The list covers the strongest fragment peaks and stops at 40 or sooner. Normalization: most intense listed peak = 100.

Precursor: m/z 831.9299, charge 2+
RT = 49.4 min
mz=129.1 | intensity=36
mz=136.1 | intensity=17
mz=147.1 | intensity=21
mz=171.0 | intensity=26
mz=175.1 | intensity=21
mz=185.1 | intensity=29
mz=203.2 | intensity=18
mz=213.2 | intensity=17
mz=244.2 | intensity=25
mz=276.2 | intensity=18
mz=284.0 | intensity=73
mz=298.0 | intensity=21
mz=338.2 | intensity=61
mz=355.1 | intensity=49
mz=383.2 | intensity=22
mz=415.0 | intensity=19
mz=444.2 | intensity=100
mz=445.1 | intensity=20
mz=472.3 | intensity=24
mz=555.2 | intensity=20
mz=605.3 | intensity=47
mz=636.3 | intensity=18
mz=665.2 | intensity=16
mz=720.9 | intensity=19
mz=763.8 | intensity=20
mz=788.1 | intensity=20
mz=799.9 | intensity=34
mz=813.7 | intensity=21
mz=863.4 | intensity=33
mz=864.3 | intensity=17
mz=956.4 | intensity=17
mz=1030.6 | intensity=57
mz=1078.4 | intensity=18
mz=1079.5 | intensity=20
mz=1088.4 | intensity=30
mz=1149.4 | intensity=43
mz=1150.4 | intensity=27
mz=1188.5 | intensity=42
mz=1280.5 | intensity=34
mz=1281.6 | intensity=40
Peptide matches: {"GILVMASQYQQPAEK": "99%"}
Modifications: none; Formula: C73H119N19O23S; Calculated monoisotopic mass: 1661.8447 Da; Error: +0.3 ppm; Backbone bonds with an ion: 9 of 14; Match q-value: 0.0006; Neutral mass: 1661.845 Da; Order not fixed by the main ion series: G1-I2, S7-Q8, Y9-Q11, P12-A13
Fragment ions: 129.1 = y1-H2O+; 136.1 = imm. Y; 147.1 = y1+; 171.0 = b2+; 276.2 = y2+; 284.0 = b3+; 383.2 = b4+; 444.2 = y4+; 445.1 = y4+ iso1; 555.2 = y5-NH3+; 863.4 = y7+; 864.3 = y7+ iso1; 1078.4 = y9+; 1149.4 = y10+; 1150.4 = y10+ iso1; 1280.5 = y11+

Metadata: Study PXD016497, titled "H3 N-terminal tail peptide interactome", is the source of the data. Species sampled: Xenopus laevis. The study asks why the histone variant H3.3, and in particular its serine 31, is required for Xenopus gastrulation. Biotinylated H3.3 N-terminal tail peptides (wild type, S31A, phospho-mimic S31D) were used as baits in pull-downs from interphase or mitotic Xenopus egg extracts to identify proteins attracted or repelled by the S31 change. Sample conditions: material: egg extract; extract: biotinylated H3.3 N-terminal tail peptide pull-down, streptavidin beads. The proteins were cleaved with trypsin. Spectra were recorded on Orbitrap Fusion using HCD fragmentation. The fragment scans are low resolution (about ±0.5 m/z).